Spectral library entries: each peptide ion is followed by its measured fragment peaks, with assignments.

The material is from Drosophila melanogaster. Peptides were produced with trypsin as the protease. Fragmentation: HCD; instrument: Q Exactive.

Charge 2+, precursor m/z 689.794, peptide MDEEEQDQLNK
102.056 35 Imm-E
104.053 100 Imm-M
129.103 63 y_1-H2O
130.087 26 y_1-NH3
143.082 16
147.113 27 y_1
174.059 20
175.107 15
185.092 17
201.070 27
203.103 10
217.082 17 int(DE-CO)
219.080 39 a_2
226.119 22
241.082 22 int(EE-H2O)
244.092 27 int(QD)
244.129 14 y_2-NH3
245.078 36 int(DE)
247.075 88 b_2
259.092 30 int(EE)
261.157 57 y_2
355.124 22
372.152 9 int(QDQ)
374.121 22 int(DEE)
374.242 23 y_3
376.120 33 b_3
485.277 16 y_4-NH3
502.299 22 y_4
547.244 20
617.323 21 y_5
745.376 21 y_6
788.387 23
814.403 26
874.437 43 y_7
875.417 9
1003.477 35 y_8
1046.477 14
1132.506 24 y_9
1175.516 20
1247.524 21 y_10
Confidence in the match: 99%